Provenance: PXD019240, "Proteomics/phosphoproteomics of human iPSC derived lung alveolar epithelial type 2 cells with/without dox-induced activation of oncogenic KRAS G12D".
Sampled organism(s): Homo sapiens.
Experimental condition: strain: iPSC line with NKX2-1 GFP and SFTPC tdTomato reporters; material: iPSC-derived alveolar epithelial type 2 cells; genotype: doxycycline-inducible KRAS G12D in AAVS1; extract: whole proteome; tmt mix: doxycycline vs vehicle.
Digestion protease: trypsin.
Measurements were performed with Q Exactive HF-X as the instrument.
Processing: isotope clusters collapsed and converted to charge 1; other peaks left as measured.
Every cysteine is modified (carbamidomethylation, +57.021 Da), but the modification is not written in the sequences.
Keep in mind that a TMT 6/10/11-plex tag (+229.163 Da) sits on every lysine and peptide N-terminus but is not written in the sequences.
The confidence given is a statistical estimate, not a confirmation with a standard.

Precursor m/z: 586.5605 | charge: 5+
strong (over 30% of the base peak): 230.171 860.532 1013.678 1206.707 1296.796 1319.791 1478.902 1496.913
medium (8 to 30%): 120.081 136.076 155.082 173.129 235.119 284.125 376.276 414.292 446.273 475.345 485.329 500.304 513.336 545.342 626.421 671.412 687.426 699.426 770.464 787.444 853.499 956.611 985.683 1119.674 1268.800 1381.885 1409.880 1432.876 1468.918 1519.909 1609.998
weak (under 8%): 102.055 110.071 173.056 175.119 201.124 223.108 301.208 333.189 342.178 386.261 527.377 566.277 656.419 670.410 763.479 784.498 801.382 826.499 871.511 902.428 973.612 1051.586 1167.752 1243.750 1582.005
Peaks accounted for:
376.28 → y1
475.35 → y2
687.43 → y4
956.61 → y6
1119.67 → y7
1206.71 → y8
1319.79 → y9
1432.88 → y10
1519.91 → y11
301.21 → b1
414.29 → b2
527.38 → b3
656.42 → b4
1013.68 → b5
1167.75 → b7
1296.80 → b8
1409.88 → b9
1496.91 → b10
1610.00 → b11
826.50 → y5-17
1478.90 → b10-18
985.68 → a5
1268.80 → a8
1381.89 → a9
1468.92 → a10
1582.01 → a11
155.08 → PG internal
173.13 → LS-28 internal
201.12 → LS internal
284.13 → PGE internal
102.06 → Imm-E
136.08 → Imm-Y
230.17 → intact tag
Proposed peptide: ALLEKPGELSLLSYIRPDVK
Confidence in the match: 99%
Formula: C127[13C]12H233N28[15N]3O36; Theoretical neutral mass: 2927.7668 Da; Mass error: -0.2 ppm; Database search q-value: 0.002; Species: Homo sapiens; Order not shown by the fragments: P6-G7, I15-R16, P17-D18